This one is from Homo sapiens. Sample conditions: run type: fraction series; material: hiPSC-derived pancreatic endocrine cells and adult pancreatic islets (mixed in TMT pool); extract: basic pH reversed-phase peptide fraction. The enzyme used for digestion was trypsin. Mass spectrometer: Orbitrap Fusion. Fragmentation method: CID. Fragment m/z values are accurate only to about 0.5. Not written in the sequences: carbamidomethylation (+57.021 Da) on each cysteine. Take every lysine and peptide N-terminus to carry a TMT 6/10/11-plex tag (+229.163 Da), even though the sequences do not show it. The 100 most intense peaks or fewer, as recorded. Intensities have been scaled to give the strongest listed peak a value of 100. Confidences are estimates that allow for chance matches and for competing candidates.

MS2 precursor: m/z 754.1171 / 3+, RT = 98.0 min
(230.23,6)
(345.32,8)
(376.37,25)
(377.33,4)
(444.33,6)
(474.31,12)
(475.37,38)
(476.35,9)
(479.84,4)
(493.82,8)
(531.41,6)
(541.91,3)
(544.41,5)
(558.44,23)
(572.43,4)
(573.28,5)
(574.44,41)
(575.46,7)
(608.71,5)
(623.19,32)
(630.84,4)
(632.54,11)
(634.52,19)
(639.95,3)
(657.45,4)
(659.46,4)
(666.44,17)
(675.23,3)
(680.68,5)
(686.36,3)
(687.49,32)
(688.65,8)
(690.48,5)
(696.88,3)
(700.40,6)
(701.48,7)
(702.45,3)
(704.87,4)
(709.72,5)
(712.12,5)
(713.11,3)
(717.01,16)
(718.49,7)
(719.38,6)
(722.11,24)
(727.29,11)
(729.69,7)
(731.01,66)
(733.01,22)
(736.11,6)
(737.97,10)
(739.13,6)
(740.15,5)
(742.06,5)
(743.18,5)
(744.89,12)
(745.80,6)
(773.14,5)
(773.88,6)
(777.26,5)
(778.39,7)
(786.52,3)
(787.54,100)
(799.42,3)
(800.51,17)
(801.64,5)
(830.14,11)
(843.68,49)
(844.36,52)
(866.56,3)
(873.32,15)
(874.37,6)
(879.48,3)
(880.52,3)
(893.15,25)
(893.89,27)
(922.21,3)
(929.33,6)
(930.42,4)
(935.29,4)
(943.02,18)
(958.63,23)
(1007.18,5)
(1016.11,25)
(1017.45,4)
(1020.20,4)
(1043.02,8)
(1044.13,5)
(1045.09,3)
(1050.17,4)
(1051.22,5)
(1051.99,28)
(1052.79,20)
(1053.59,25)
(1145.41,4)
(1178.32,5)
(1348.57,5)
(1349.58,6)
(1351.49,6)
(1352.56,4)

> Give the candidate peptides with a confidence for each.
DGQKVEESELLVVK
Certainty: 0.99
Other possibilities: none in contention

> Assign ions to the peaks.
345.32 b_1, 376.37 y_1, 377.33 y_1+i, 475.37 y_2, 476.35 y_2+i, 558.44 b_6^2, 574.44 y_3, 575.46 y_3+i, 623.19 b_7^2, 666.44 b_8^2, 687.49 y_4, 688.65 y_4+i, 722.11 b_9-18^2, 731.01 b_9^2, 787.54 b_10^2, 800.51 y_5, 801.64 y_5+i, 844.36 b_11^2, 893.89 b_12^2, 943.02 b_13^2, 958.63 y_13^2 or a_5

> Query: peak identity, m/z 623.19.
That's b_7^2 at m/z 623.19, in other words the first 7 residues (DGQKVEE), charge 2+.

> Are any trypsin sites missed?
1, located after K4.

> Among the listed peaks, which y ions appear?
y1, y2, y3, y4 and y5.

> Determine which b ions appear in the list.
b1, b6, b7, b8, b9, b10, b11, b12 and b13.